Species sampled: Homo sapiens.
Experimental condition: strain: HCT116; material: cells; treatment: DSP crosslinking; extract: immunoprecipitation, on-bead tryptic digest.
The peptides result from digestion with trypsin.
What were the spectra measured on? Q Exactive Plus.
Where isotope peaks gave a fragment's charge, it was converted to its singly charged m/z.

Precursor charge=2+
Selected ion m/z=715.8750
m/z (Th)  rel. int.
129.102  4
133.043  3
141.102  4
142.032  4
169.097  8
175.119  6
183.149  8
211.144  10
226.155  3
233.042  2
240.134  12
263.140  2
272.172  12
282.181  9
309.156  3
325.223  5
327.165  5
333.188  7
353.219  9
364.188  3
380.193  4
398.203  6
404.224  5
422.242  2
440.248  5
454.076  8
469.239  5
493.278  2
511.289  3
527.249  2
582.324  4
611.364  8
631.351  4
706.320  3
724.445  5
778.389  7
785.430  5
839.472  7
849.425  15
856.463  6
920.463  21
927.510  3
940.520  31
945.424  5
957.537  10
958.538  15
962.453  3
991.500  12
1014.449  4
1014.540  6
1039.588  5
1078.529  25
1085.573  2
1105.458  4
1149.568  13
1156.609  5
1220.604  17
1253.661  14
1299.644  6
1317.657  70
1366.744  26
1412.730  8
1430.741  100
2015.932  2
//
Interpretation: IPAASAAAM[Oxidation]NLASAR
Confidence: 0.99
Monoisotopic mass: 1429.7347 Da; Share of listed intensity explained: 69%; Species: Homo sapiens
Annotation:
141.10 int. PA-CO
169.10 int. PA
175.12 y1+
183.15 a2+
211.14 b2+
240.13 int. PAA
282.18 b3+
325.22 a4+
327.17 int. PAAS
333.19 y3+
353.22 b4+
398.20 int. PAASA
404.22 y4+
422.24 b5-H2O+
440.25 b5+
469.24 int. PAASAA
493.28 b6-H2O+
511.29 b6+
582.32 b7+
631.35 y6+
778.39 y7+
785.43 y8-CH4SO+
849.43 y8+
856.46 y9-CH4SO+
920.46 y9+
991.50 y10+
1078.53 y11+
1085.57 y12-CH4SO+
1149.57 y12+
1156.61 y13-CH4SO+
1220.60 y13+
1253.66 y14-CH4SO+
1299.64 y14-H2O+
1317.66 y14+
1430.74 prec+